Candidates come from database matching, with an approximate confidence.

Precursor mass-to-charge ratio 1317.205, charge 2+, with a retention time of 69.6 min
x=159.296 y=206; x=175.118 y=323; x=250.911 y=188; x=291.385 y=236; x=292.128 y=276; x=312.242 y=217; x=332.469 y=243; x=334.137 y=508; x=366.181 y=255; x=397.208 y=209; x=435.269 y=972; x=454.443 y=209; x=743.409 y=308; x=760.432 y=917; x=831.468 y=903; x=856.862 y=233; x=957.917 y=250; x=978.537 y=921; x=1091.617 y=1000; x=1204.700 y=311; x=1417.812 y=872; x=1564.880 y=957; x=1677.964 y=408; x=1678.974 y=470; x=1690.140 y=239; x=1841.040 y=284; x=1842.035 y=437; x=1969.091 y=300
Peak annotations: 175.118 y1; 435.269 y3; 760.432 y6; 831.468 y7; 978.537 y8; 1091.617 y9; 1204.700 y10; 1417.812 y12; 1564.880 y13; 1677.964 y14; 1841.040 y15; 1969.091 y16; 366.181 b3; 743.409 y6-NH3; 292.128 int QY; 334.137 int FEG; 397.208 int APLD; 1678.974 y14 isotope; 1842.035 y15 isotope
Leading candidate: AFFEGIQYLFVNILFAPLDFLR
How sure: firm, 99%
Modifications: none; Matched intensity: 84%; From protein: Uracil phosphoribosyltransferase (Fjoh_1042, A5FL50); Protein's organism: Flavobacterium johnsoniae; Stretches of unproven order: A1-F3, E4-I6, V11-N12, P17-D19, F20-L21

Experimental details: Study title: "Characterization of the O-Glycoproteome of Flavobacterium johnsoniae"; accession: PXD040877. The sample analysed here came from Flavobacterium johnsoniae UW101. Sample conditions: strain: UW101; material: soluble fraction; extract: SDS-PAGE gel bands, trypsin digest. The peptides result from digestion with trypsin. The mass spectrometer used for acquisition was Orbitrap Fusion Lumos.